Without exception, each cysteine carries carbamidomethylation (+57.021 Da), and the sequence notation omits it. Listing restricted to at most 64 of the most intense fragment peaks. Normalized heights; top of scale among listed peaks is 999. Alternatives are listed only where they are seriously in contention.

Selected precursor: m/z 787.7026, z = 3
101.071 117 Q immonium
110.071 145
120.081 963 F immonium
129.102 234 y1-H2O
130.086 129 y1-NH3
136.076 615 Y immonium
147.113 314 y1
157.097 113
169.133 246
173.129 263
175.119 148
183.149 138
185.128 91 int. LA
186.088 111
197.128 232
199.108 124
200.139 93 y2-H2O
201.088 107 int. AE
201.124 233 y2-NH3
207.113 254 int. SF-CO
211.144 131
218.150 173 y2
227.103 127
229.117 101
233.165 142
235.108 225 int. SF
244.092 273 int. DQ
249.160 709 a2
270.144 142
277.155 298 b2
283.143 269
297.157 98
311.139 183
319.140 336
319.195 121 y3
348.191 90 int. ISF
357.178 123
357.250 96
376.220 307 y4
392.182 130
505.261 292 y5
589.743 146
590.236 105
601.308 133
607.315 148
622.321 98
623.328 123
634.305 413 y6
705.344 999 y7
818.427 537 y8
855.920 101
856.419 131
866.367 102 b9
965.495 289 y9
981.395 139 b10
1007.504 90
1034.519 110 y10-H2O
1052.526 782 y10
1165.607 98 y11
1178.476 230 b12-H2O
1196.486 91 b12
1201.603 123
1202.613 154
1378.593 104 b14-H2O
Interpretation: YIGTEGGGMDQSISFLAEEGTAK
Estimated probability: 0.99
Other candidates: -
PTMs: none | Formula: C101H157N25O38S | Calculated monoisotopic mass: 2360.0842 Da | Precursor mass error: +0.7 ppm | Share of listed intensity explained: 67% | Bonds covered: 14 of 22 | Neutral mass: 2360.086 Da | Order taken from the database: Y1-I2, G3-M9, Q11-S12

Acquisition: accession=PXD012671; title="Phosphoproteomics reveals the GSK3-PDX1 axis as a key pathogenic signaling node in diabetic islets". Species in the dataset: Homo sapiens and Mus musculus. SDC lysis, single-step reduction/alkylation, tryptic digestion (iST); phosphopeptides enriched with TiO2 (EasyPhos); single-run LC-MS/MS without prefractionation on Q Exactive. Sample conditions: material: pancreatic islets. Enzymatic digestion was performed using trypsin. Fragment spectra were generated by HCD and measured on Q Exactive.